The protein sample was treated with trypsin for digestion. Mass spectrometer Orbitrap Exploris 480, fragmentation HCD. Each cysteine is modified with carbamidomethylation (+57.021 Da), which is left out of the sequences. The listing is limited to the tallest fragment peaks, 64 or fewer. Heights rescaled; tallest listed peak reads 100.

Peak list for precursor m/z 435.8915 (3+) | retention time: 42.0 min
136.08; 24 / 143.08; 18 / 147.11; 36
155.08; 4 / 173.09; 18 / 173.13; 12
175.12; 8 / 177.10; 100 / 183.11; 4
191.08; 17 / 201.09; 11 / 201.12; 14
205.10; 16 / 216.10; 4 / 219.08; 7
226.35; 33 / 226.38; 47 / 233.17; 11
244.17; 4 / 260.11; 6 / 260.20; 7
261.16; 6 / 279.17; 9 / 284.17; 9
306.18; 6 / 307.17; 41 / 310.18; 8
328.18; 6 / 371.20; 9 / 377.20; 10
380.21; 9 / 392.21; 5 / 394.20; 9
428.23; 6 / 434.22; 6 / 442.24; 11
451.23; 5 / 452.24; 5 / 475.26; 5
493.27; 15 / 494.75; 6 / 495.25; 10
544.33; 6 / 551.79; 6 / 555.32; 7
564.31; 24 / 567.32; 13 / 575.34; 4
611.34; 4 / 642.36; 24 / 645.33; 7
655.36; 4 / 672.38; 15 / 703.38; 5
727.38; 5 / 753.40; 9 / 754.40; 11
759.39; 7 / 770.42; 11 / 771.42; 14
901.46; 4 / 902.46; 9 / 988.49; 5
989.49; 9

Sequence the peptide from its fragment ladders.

For the precursor at m/z 435.8915 in charge state 3+, the neutral mass is 1304.653 Da.

For the y series, read from the C-terminus and start from water plus a proton (19.018):
y1 147.11: +128.09 = K
y2 284.17: +137.06 = H
y3 371.20: +87.03 = S
y4 442.24: +71.04 = A
y5 555.32: +113.08 = L/I
y6 642.36: +87.04 = S
y7 770.42: +128.06 = Q
y8 901.46: +131.04 = M
y9 988.49: +87.03 = S
Last y -> MH+ (whole peptide): 317.17 = a gap that this step does not resolve

What the steps support is {317.17}SMQSLASHK; they leave the rest open. L is written for L/I.

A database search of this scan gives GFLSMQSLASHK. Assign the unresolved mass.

317.17: GFL, 317.174 by calculation
The peptide's calculated mass is 1304.655 Da.

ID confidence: 0.99
Fragment annotation: 177.10: a2, 147.11: y1, 642.36: y6, 205.10: b2, 770.42: y7, 442.24: y4, 371.20: y3, 284.17: y2, 555.32: y5, 494.75: y9 2+, 988.49: y9, 451.23: y8 2+, 901.46: y8